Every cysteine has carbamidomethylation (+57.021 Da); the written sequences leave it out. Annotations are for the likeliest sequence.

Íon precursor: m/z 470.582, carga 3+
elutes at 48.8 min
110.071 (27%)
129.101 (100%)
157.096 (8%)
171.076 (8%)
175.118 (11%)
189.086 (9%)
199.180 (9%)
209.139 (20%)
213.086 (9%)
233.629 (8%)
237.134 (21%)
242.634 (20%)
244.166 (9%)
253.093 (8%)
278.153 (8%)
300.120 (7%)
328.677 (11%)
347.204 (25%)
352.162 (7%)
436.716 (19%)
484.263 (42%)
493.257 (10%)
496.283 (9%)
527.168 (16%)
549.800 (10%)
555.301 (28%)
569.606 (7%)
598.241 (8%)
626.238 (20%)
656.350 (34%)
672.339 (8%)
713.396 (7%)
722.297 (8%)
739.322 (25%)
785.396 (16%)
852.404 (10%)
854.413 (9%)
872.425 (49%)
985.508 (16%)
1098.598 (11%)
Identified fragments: imm. H (110.07), y2-H2O (189.09), a2 (209.14), b2 (237.13), b9²⁺ (496.28)
Possible identities:
1. HVTLTVKPDPDST | 0.60
Precursor neutral mass: 1408.724 Da
Looks chimeric with: GVNCDHVLISETAHTAR (4+, m/z 470.73): b2 (157.10), y1 (175.12), y3 (347.20), y4 (484.26), y5 (555.30), y6 (656.35), y7 (785.40), y8 (872.43), y9 (985.51)

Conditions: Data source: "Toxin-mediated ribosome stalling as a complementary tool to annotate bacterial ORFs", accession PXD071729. The specimen is from Mycobacterium tuberculosis H37Rv. Peptides were produced with trypsin as the protease. Instrument for these spectra: Orbitrap Eclipse.